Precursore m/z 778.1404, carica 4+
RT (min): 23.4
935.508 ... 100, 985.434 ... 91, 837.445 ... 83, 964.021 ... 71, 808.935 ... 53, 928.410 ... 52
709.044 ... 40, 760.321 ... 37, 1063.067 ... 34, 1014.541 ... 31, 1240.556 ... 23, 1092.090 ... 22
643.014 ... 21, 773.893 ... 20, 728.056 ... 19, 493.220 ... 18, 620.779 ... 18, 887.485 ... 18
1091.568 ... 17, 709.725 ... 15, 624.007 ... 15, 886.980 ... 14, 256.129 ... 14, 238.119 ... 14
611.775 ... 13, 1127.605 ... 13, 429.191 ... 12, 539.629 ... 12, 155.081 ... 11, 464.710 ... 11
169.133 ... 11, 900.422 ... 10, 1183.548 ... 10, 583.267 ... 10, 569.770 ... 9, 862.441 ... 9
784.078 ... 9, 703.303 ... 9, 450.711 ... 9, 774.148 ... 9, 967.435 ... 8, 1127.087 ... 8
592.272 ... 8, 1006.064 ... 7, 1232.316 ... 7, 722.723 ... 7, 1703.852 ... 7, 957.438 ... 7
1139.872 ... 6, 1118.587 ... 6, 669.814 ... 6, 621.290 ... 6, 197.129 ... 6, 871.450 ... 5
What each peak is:
* 808.94 = y17++
* 539.63 = y17+++
* 837.45 = y18++
* 886.98 = y19++
* 935.51 = y20++
* 624.01 = y20+++
* 964.02 = y21++
* 643.01 = y21+++
* 1014.54 = y22++
* 1063.07 = y23++
* 709.04 = y23+++
* 1091.57 = y24++
* 728.06 = y24+++
* 1127.09 = y25++
* 784.08 = y26+++
* 703.30 = b7
* 760.32 = b8
* 429.19 = b9++
* 928.41 = b10
* 464.71 = b10++
* 985.43 = b11
* 493.22 = b11++
* 592.27 = b13++
* 1240.56 = b14
* 620.78 = b14++
* 583.27 = b13-H2O++
* 611.78 = b14-H2O++
* 900.42 = a10
* 957.44 = a11
* 773.89 = prec-NH3++++
* 155.08 = internal GP
* 169.13 = internal PV-CO
* 197.13 = internal PV
* 238.12 = internal TGP-H2O
* 256.13 = internal TGP
* 774.15 = prec-NH3++++ iso1
* 887.49 = y19++ iso1
Top hit: SGDRGETGPAGPTGPVGPVGARGPAGPQGPRGDK, 90%
Modified residues: none | Molecular formula: C129H209N45O45 | Theoretical neutral mass: 3108.5449 Da | Intensity explained: 86% | Precursor neutral mass: 3108.532 Da

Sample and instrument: Sample source (organism): Homo sapiens. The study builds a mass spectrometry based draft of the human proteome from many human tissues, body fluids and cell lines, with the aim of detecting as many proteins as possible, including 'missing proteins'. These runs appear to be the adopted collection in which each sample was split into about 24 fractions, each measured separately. The spectra were recorded with HCD fragmentation.